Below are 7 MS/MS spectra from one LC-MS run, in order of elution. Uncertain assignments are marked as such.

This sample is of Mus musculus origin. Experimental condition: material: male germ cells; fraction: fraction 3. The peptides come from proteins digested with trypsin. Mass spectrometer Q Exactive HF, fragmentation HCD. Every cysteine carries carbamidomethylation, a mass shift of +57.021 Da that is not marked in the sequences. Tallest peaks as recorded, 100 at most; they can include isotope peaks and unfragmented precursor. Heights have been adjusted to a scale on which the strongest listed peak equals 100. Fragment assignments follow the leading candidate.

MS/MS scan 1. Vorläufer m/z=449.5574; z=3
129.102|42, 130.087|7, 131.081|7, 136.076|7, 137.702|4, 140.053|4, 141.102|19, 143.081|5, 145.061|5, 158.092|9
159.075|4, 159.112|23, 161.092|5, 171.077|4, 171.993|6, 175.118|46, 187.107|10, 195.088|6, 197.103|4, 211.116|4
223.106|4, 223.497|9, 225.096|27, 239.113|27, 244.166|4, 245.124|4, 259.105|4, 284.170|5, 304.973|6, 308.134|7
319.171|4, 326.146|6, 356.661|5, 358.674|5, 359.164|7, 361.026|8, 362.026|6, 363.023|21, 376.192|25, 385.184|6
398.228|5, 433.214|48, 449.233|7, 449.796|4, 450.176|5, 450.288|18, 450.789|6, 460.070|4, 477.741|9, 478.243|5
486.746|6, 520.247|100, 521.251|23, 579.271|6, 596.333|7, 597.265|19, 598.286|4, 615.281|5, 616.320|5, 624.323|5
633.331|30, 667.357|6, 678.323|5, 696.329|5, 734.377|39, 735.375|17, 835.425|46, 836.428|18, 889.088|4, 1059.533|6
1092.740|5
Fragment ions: none made
Possible peptides: no confident match
Measured neutral mass: 1345.650 Da

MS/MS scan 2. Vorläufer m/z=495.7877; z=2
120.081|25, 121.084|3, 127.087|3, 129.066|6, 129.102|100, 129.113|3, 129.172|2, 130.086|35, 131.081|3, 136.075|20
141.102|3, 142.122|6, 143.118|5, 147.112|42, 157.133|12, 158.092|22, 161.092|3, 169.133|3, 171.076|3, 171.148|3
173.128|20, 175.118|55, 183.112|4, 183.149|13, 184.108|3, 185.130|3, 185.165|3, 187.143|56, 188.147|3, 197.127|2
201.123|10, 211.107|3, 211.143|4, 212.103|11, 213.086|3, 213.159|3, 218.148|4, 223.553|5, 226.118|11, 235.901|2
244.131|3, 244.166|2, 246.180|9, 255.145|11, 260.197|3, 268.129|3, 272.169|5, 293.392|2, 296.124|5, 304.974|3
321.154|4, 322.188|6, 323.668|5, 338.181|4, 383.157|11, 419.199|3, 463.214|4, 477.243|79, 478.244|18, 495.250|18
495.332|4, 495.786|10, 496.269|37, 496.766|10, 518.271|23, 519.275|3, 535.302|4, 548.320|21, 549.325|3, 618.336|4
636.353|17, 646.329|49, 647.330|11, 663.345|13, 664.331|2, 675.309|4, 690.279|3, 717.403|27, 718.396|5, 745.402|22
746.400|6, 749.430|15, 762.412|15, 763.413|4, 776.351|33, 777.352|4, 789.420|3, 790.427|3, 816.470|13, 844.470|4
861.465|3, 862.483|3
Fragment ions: 147.112 [y1], 246.180 [y2], 419.199 [b3], 518.271 [b4], 646.329 [b5], 323.668 [b5(2+)], 745.402 [b6], 844.470 [b7], 129.102 [y1-H2O], 130.086 [y1-NH3], 816.470 [y7-H2O], 129.113 [a1], 618.336 [a5], 717.403 [a6], 495.786 [prec(2+)], 120.081 [imm(F)], 121.084 [imm(F) iso1], 519.275 [b4 iso1], 647.330 [b5 iso1], 746.400 [b6 iso1]
Possible peptides:
  RDFVQVVK | toss-up, 40%
Measured neutral mass: 989.561 Da

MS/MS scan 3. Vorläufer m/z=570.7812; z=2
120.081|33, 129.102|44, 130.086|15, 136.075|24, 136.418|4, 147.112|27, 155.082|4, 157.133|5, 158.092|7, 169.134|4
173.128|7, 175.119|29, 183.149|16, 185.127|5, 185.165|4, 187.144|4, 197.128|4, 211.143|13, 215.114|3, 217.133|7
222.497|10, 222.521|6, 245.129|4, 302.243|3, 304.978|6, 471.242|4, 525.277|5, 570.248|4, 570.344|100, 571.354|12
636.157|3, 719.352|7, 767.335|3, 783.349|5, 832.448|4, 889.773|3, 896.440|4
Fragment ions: none made
Possible peptides: no confident match
Measured neutral mass: 1139.548 Da

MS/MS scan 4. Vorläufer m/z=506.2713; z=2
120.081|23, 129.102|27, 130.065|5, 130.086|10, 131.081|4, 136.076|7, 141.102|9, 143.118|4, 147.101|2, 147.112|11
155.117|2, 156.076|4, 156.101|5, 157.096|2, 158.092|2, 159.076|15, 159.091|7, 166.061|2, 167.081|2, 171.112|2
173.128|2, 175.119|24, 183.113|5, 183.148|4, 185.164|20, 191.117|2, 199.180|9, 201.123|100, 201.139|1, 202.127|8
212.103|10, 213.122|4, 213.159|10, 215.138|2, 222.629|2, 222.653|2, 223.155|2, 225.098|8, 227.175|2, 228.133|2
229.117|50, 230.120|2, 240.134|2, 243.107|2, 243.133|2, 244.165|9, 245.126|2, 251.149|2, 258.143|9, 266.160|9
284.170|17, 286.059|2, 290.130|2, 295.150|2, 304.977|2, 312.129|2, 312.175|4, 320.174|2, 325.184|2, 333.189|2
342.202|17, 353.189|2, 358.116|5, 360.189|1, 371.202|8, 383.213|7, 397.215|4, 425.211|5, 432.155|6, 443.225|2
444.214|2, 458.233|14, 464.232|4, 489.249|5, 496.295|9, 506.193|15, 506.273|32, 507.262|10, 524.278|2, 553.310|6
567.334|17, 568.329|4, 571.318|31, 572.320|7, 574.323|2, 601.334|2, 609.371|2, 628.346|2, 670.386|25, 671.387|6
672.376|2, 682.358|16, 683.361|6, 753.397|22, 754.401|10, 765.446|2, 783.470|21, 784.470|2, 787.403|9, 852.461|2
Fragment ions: none made
Possible peptides: no reliable match
Measured neutral mass: 1010.528 Da
Part of the spectrum fits: DILVLSSHK (2+), giving 147.112 [y1], 229.117 [b2], 284.170 [y2], 342.202 [b3], 371.202 [y3], 458.233 [y4], 571.318 [y5], 670.386 [y6], 783.470 [y7]

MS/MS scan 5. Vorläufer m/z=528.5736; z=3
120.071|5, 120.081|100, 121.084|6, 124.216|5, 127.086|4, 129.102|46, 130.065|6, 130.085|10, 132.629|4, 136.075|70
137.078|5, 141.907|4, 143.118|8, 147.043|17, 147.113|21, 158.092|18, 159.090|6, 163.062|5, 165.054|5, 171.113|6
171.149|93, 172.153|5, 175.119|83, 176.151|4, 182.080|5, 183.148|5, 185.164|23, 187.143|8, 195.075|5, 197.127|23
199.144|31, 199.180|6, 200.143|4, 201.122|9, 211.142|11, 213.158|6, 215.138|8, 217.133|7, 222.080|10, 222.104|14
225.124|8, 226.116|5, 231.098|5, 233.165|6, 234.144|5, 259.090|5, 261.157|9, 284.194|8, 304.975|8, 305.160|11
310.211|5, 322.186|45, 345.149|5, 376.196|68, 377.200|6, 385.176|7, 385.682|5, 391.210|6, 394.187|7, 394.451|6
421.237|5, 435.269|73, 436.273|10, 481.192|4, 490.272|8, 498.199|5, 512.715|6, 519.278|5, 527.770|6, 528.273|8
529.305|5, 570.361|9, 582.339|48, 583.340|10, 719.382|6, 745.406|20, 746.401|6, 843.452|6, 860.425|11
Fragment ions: none made
Possible peptides: no reliable match
Measured neutral mass: 1582.699 Da

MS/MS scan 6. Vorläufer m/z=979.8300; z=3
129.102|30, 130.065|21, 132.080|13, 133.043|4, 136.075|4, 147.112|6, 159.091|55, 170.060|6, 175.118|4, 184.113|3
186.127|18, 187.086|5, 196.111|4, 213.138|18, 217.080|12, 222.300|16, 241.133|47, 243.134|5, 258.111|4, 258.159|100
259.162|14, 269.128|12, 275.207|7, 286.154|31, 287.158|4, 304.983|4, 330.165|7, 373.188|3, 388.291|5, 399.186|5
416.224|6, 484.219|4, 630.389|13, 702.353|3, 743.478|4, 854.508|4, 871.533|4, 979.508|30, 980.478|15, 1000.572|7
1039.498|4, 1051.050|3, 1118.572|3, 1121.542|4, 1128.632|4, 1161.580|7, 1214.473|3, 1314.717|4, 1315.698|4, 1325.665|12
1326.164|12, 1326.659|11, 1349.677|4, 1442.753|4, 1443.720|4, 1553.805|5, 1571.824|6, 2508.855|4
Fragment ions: none made
Possible peptides: no reliable match
Measured neutral mass: 2936.468 Da

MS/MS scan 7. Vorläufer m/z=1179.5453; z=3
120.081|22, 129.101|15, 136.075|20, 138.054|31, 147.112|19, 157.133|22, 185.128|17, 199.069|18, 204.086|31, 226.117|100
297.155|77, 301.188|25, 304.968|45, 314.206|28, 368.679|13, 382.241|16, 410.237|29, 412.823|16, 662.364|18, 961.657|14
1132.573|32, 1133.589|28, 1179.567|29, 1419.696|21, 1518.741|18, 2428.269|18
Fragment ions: none made
Possible peptides: no confident match
Measured neutral mass: 3535.614 Da